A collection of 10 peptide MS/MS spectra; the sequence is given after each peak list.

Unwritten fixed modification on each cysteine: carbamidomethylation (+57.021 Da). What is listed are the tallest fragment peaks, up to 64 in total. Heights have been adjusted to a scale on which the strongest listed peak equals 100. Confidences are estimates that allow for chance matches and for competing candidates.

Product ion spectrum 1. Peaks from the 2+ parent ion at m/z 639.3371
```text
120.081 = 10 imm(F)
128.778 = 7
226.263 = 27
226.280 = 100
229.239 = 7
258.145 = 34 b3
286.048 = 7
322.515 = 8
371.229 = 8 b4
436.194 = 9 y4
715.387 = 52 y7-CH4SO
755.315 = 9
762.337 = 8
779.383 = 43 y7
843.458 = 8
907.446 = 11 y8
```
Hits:
#1 SGLLQPFVGGM[Oxidation]R: 0.90
Chemical formula: C56H92N16O16S
Share of listed intensity explained: 48%
Bond coverage: 4 of 11
Source protein: Uncharacterized protein (CHLRE_06g278169v5, A8J927)

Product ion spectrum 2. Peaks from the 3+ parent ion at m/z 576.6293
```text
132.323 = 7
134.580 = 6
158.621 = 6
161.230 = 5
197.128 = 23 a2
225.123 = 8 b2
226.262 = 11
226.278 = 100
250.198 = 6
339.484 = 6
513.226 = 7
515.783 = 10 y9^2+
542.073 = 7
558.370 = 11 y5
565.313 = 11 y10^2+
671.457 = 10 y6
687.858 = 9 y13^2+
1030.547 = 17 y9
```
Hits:
#1 [Gln->pyro-Glu]-QLESGTVDDELAALKR: 0.90
Chemical formula: C73H122N20O28
Share of listed intensity explained: 38%
Bond coverage: 6 of 15
Source protein: Chloroplast vesicle-inducing protein in plastids 1 (CHLRE_13g583550v5, Q66YD0)

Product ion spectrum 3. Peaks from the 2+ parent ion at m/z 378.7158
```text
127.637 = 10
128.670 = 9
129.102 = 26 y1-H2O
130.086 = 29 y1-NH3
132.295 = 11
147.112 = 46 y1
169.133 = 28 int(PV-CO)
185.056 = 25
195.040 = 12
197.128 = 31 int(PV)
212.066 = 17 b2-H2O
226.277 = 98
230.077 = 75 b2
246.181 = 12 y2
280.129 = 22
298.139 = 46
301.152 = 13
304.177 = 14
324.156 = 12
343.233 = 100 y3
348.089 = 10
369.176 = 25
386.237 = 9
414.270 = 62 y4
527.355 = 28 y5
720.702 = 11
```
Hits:
#1 DNLAPVK: 0.98
Chemical formula: C33H57N9O11
Share of listed intensity explained: 58%
Bond coverage: 5 of 6
Source protein: Small ribosomal subunit protein uS3c (rps3, Q08365)

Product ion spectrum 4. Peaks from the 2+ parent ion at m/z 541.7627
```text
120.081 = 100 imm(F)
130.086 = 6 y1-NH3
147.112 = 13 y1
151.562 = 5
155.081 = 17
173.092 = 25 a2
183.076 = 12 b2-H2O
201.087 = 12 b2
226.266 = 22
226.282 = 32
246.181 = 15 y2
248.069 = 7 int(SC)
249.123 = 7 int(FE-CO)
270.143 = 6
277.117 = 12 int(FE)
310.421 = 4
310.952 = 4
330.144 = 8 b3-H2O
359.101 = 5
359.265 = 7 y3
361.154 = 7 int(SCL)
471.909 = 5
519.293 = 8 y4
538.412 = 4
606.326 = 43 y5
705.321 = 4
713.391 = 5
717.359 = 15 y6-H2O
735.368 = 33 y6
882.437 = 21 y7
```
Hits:
#1 EAFESCLVK: 0.99
Chemical formula: C47H75N11O16S
Share of listed intensity explained: 76%
Bond coverage: 7 of 8
Source protein: CobW C-terminal domain-containing protein (CHLRE_16g692901v5, A0A2K3CSE2)

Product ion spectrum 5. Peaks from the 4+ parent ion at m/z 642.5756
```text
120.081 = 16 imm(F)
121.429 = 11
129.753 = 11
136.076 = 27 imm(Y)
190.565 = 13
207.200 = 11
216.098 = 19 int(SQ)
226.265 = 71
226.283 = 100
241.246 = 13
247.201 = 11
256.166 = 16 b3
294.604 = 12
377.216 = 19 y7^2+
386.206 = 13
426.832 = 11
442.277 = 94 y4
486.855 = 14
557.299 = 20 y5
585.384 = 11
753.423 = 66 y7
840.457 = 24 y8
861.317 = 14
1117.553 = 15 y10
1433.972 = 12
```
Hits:
#1 AAILYDAIAESQGFYNSPVDPAVR: 0.90
Chemical formula: C116H175N29O37
Share of listed intensity explained: 49%
Bond coverage: 6 of 23
Source protein: Phosphoserine aminotransferase (CHLRE_07g331550v5, A8IH03)

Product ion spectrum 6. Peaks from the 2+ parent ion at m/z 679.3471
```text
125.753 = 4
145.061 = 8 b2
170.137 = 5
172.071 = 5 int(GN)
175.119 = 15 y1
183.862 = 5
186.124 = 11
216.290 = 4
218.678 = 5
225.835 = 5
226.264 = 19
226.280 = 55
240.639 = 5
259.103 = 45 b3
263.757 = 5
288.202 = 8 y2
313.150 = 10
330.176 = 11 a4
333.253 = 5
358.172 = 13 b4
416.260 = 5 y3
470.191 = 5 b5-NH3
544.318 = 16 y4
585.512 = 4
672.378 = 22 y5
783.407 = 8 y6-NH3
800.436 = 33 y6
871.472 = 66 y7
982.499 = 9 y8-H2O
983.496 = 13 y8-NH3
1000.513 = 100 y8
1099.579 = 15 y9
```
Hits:
#1 SGNVEAQQQQLR: 0.99
Chemical formula: C54H92N20O21
Share of listed intensity explained: 74%
Bond coverage: 10 of 11
Source protein: Peptidase M50 domain-containing protein (CHLRE_03g206929v5, A0A2K3DZR6)

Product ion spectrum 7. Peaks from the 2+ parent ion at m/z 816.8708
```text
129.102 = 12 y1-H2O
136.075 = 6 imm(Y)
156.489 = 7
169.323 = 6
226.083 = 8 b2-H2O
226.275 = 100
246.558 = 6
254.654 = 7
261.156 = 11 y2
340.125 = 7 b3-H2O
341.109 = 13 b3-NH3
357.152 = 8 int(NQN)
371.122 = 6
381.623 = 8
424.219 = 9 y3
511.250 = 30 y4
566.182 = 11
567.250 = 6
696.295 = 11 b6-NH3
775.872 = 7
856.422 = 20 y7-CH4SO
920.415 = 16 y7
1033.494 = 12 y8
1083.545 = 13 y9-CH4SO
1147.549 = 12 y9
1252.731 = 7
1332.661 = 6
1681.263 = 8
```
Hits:
#1 QDNQNLYM[Oxidation]VSYNK: 0.99
Chemical formula: C69H105N19O25S
Share of listed intensity explained: 51%
Bond coverage: 6 of 12
Source protein: Small ribosomal subunit protein uS2c (rps2, A0A218N8X3)

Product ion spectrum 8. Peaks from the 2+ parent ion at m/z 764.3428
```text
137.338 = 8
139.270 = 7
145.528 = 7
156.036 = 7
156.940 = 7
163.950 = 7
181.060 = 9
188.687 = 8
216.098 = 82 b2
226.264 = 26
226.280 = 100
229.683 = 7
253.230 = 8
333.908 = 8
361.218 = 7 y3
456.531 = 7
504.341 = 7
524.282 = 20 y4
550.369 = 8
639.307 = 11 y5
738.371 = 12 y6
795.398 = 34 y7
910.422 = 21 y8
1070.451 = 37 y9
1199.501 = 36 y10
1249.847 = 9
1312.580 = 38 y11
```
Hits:
#1 SQIECDGVDYVSR: 0.99
Chemical formula: C62H98N18O25S
Share of listed intensity explained: 56%
Bond coverage: 9 of 12
Source protein: ubiquitinyl hydrolase 1 (CHLRE_14g629300v5, A0A2K3CYM2)

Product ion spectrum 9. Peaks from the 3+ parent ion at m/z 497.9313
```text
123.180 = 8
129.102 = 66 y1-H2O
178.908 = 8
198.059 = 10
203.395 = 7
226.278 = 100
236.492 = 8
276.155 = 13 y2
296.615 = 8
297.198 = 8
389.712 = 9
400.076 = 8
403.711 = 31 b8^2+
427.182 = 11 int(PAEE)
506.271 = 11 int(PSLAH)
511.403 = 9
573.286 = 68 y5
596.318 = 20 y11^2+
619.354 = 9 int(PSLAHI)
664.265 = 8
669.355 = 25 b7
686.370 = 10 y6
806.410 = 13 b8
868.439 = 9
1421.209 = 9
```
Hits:
#1 GDKPSLAHIPAEEK: 0.90
Chemical formula: C65H106N18O22
Share of listed intensity explained: 57%
Bond coverage: 5 of 13
Source protein: Uncharacterized protein (CHLRE_16g677000v5, A0A2K3CVB0)

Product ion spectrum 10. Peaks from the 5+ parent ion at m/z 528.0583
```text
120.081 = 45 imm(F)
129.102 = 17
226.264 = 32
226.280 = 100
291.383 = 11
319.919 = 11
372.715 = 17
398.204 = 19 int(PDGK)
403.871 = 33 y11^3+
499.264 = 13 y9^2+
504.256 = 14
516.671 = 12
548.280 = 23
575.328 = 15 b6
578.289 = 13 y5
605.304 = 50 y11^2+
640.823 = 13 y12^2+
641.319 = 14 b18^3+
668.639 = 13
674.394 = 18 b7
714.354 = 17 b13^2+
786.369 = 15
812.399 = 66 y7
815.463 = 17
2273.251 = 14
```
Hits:
#1 GAPHVLVM[Oxidation]CEVFAPDGKPHSTNTR: 0.90
Chemical formula: C113H178N34O35S2
Share of listed intensity explained: 51%
Bond coverage: 8 of 23

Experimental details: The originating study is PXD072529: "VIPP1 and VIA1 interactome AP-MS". Species in the dataset: Synechocystis sp. PCC 6803 and Chlamydomonas reinhardtii. The study identifies interaction partners of the chloroplast protein VIA1 and the thylakoid remodelling factor VIPP1, using FLAG and anti-VIPP1 co-immunoprecipitation with mass spectrometry in Chlamydomonas reinhardtii under standard and high light, in wild type and via1 backgrounds, with bead-only or untagged controls. A FLAG IP of a tagged VIA1 ortholog in Synechocystis sp. PCC 6803 tests conservation. Conditions of this sample: extract: co-immunoprecipitation eluate, in-gel trypsin digest. Digestion of the proteins employed trypsin. How were the ions fragmented? By HCD.